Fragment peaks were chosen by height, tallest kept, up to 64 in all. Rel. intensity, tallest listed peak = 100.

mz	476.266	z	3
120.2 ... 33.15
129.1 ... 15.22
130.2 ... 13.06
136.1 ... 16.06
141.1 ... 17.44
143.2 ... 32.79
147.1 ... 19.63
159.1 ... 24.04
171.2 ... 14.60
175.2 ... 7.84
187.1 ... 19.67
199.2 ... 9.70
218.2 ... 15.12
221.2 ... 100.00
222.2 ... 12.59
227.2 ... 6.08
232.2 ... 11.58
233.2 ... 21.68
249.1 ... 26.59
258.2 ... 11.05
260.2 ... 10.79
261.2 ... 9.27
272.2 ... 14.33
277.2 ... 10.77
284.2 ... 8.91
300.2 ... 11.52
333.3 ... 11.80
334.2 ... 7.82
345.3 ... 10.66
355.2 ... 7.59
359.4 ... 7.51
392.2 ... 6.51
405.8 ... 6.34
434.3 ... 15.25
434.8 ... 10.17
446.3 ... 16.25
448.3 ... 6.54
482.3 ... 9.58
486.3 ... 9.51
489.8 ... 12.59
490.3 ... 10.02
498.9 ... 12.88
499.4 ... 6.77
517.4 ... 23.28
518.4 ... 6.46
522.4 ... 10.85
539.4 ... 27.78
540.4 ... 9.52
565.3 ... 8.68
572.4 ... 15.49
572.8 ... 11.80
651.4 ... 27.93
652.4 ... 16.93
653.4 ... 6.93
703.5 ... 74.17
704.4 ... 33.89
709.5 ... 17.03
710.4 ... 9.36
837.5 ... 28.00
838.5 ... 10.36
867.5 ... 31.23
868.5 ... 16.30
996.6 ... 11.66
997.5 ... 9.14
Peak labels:
- 120.2: Imm-F
- 143.2: a2
- 171.2: b2
- 175.2: y1
- 232.2: y2
- 284.2: b3
- 345.3: y3
- 355.2: y7(2+)
- 405.8: y8(2+)
- 434.3: y9(2+)
- 482.3: y4
- 498.9: y10(2+)
- 522.4: y5-NH3
- 539.4: y5
- 540.4: y5 iso1
- 572.4: y11(2+)
- 709.5: y7
- 710.4: y7 iso1
- 867.5: y9
- 868.5: y9 iso1
- 996.6: y10
- 997.5: y10 iso1
Likeliest peptide: GIIFEGTGLGHIGR (99%)
PTMs: none
Chemical formula: C64H103N19O18
Intensity explained: 31%
Bond coverage: 11 of 13
Neutral mass: 1425.776 Da
Order taken from the database: G1-I2, G8-L9

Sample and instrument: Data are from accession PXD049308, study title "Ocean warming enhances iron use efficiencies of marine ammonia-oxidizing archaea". The sample comes from Nitrosopumilus maritimus SCM1. Conditions of this sample: strain: SCM1; material: whole cells; medium: trace metal clean medium with 1 mM ammonia. The protease here was trypsin. Data were collected on Orbitrap Fusion. Expect fragment mass errors of up to 0.5 m/z.